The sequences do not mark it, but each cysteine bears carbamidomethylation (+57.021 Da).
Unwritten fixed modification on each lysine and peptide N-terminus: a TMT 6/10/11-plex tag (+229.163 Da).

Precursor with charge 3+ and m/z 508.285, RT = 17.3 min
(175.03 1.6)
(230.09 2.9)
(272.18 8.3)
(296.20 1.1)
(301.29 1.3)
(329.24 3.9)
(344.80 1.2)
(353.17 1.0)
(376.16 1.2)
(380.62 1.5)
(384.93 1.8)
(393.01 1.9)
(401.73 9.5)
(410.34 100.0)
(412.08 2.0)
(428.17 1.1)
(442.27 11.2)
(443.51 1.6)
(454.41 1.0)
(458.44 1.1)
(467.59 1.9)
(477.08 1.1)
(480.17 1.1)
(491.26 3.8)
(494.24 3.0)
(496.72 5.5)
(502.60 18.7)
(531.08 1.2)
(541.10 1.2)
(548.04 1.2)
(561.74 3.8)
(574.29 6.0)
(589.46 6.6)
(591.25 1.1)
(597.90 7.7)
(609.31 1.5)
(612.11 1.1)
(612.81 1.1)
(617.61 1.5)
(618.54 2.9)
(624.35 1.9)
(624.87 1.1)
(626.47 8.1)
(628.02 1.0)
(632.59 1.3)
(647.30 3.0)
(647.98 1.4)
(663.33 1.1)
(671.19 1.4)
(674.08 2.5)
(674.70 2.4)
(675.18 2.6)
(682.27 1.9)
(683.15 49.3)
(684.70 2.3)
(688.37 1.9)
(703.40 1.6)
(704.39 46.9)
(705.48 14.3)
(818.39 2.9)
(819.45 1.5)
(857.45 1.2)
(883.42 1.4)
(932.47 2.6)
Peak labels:
m/z 272.18: y(2)
m/z 597.90: y(9)^2
m/z 329.24: b(1)
m/z 442.27: b(2)
m/z 589.46: b(3)
m/z 704.39: b(4)
m/z 818.39: b(5)
m/z 932.47: b(6)
m/z 626.47: b(8)^2
m/z 574.29: y(4)-17
m/z 502.60: precursor-18^3
m/z 705.48: b(4) M+1
Interpretation: VIFDNNYRPR (0.99)
PTMs: only the fixed ones | Theoretical neutral mass: 1521.8255 Da | Intensity explained: 36% | Cleavages seen: 7 of 9 | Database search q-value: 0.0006 | From protein: 2-dehydro-3-deoxygluconokinase (kdgK, P37647) | Species: Escherichia coli

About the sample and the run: The sample comes from Escherichia coli. The sample: strain: DH5-alpha; material: cell lysate digest; medium: LB broth. Peptides were generated by digestion with trypsin. Fragmentation by CID; spectra measured on Orbitrap Fusion. Fragments were measured at unit resolution, so match them within 0.5 m/z.